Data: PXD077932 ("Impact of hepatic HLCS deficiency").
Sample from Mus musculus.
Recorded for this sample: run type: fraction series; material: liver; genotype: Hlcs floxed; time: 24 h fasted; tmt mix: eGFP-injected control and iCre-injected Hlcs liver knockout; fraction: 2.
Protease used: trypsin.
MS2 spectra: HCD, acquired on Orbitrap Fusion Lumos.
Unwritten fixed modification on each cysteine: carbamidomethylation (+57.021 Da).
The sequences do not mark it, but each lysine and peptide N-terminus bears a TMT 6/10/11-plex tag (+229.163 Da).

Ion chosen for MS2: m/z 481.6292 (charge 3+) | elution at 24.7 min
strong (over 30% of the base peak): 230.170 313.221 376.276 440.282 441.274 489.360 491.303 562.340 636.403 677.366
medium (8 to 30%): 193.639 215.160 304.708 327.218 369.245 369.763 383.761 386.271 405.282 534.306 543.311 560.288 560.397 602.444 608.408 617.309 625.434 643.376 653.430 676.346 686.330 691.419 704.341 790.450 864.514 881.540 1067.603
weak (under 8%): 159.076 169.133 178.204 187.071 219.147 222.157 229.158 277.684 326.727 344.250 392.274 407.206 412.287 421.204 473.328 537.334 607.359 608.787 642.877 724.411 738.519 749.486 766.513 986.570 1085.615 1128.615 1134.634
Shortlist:
  RAPVIDADK [99%]
Modified residues: only the fixed ones | Molecular formula: C58[13C]8H113N15[15N]2O18 | Calculated mass: 1441.8659 Da | Error: -0.1 ppm | Share of listed intensity explained: 62% | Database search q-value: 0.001 | Protein's organism: Mus musculus | Precursor neutral mass: 1441.866 Da | Stretches of unproven order: none
Marked peaks: 376.276: y1 | 491.303: y2 | 562.340: y3 | 677.366: y4 | 790.450: y5 | 986.570: y7 | 386.271: b1 | 193.639: b1^2 | 229.158: b2^2 | 277.684: b3^2 | 653.430: b4 | 327.218: b4^2 | 766.513: b5 | 383.761: b5^2 | 881.540: b6 | 441.274: b6^2 | 1067.603: b8 | 534.306: b8^2 | 440.282: b2-NH3 | 537.334: b3-NH3 | 636.403: b4-NH3 | 749.486: b5-NH3 | 864.514: b6-NH3 | 625.434: a4 | 738.519: a5 | 159.076: int DA-CO | 187.071: int DA | 230.170: intact tag